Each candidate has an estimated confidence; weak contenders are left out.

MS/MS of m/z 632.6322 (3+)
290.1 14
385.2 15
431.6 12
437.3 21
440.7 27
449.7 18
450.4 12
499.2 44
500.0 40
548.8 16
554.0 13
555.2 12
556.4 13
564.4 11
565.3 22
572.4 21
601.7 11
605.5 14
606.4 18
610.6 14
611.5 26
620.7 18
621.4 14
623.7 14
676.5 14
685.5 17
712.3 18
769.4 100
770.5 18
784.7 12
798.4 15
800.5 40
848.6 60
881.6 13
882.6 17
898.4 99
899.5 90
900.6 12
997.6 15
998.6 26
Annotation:
ion	m/z
y2 +DR	290.1
y3 +F	437.3
y4 +Q	565.3
y5 +M(ox)	712.3
y6 +G	769.4
y7 +E	898.4
y8 +V	997.6
y8^2+	499.2
y9^2+ +V	548.8
y10^2+ +D	606.4
y13^2+ +NEL	784.7
y14^2+ +Q	848.6
b5	572.4
b6 +L	685.5
b7 +D	800.5
b8^2+ +V	450.4
b9 +V	998.6
b9^2+	500.0
b10^2+ +E	564.4
y6 isotope	770.5
Possible identities:
* SLQNELDVVEGM(ox)QFDR	99%
Mods: oxidation on M12; Formula: C79H126N22O30S; Monoisotopic mass: 1894.8731 Da; Precursor mass error: +0.9 ppm; Matched intensity: 62%; Bonds covered: 12 of 15; Observed mass: 1894.875 Da; Order taken from the database: S1-L2, N4-E5, D15-R16

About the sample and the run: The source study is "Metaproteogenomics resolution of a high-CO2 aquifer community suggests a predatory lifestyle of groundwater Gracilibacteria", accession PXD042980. The sample: organism: groundwater microbial community; material: filtered groundwater biomass; setting: high-CO2 cold-water geyser groundwater; extract: SDS protein extract, in-gel tryptic digest. The proteins were cleaved with trypsin. Acquisition details: instrument LTQ Orbitrap Elite, fragmentation CID. Fragment tolerance: 0.5 m/z.